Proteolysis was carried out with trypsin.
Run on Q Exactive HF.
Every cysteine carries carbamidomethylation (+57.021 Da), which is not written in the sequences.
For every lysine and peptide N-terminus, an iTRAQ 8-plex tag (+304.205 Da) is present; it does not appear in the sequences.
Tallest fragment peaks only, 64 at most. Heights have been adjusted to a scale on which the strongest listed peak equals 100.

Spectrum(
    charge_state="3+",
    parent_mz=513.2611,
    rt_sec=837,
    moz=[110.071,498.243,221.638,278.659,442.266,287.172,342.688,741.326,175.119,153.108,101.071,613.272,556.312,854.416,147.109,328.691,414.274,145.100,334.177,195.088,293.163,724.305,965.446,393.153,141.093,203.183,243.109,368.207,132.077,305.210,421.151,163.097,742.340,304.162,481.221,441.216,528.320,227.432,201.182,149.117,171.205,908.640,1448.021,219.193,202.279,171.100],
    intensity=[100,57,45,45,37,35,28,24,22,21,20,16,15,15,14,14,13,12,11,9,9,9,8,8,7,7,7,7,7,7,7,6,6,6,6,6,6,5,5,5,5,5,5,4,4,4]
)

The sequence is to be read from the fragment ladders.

Precursor at m/z 513.2611 and 3+, hence neutral mass 1536.761 Da.

Take water plus a proton (19.018) as the start and read the y series from the C-terminus:
y1 175.119: +156.101 = R
y2 304.162: +129.043 = E
y3 441.216: +137.054 = H
y4 498.243: +57.027 = G
y5 613.272: +115.029 = D
y6 741.326: +128.054 = Q
y7 854.416: +113.090 = L/I
MH+ - last y ion: 683.35 = a stretch that the mass alone does not identify

b series, N-terminal residue first, counted from a proton (1.007):
b1 442.266: +441.259 = H with the terminal +304.21
b2 556.312: +114.046 = N

Across the two ladders, b 556.312 to the complement of y 854.416: 128.05 = Q

The peptide that matches is HNQLQDGHER, with a calculated mass of 1536.770 Da. Telling L from I takes more than these masses.

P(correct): 99%
Annotation:
* 101.071 = immonium Q
* 110.071 = immonium H
* 175.119 = y1
* 195.088 = internal-GH
* 221.638 = b1++
* 243.109 = internal-NQ
* 278.659 = b2++
* 304.162 = y2
* 305.210 = tag ion
* 334.177 = b3-NH3++
* 342.688 = b3++
* 414.274 = a1
* 441.216 = y3
* 442.266 = b1
* 481.221 = y4-NH3
* 498.243 = y4
* 528.320 = a2
* 556.312 = b2
* 613.272 = y5
* 724.305 = y6-NH3
* 741.326 = y6
* 854.416 = y7
* 965.446 = y8-NH3